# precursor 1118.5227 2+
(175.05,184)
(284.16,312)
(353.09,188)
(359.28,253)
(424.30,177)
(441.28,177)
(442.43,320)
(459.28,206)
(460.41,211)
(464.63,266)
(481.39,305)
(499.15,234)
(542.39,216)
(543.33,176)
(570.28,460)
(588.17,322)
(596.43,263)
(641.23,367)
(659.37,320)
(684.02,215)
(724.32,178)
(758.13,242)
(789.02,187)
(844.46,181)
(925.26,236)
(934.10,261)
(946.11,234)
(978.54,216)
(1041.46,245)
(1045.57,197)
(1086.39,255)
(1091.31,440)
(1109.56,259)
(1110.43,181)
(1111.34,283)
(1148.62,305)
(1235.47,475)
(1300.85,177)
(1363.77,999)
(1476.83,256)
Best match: EATSAGAATIGASGLDEDMEAIR (firm)
Molecular formula: C90H150N26O38S
Calculated mass: 2235.0325 Da
Share of listed intensity explained: 54%
Bonds covered: 11 of 22
Neutral mass: 2235.031 Da
Stretches of unproven order: E1-A5, G6-A7, G11-A12, D16-E20, A21-I22
Assignments: {"175.05": "y1+", "359.28": "y3+", "978.54": "y8+", "1091.31": "y9+", "1148.62": "y10+", "1235.47": "y11+", "1363.77": "y13+", "1476.83": "y14+", "460.41": "b5+", "588.17": "b7+", "659.37": "b8+", "284.16": "b3-H2O+", "442.43": "b5-H2O+", "499.15": "b6-H2O+", "570.28": "b7-H2O+", "641.23": "b8-H2O+", "1109.56": "precursor-H2O++"}

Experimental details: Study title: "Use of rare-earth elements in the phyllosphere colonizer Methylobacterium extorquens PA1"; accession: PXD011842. The sample under study is from Methylorubrum extorquens PA1. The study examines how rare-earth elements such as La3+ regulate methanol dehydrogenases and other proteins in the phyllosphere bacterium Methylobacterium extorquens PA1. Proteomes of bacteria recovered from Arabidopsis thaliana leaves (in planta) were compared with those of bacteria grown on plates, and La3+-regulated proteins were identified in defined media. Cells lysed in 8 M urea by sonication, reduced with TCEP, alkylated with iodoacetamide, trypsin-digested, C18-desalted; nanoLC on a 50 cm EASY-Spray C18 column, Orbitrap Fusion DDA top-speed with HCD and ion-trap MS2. Conditions of this sample: strain: PA1; material: bacterial cells. The enzyme used for digestion was trypsin. Recorded with HCD fragmentation (instrument: Orbitrap Fusion). Low-resolution MS/MS; allow 0.5 m/z on fragment masses.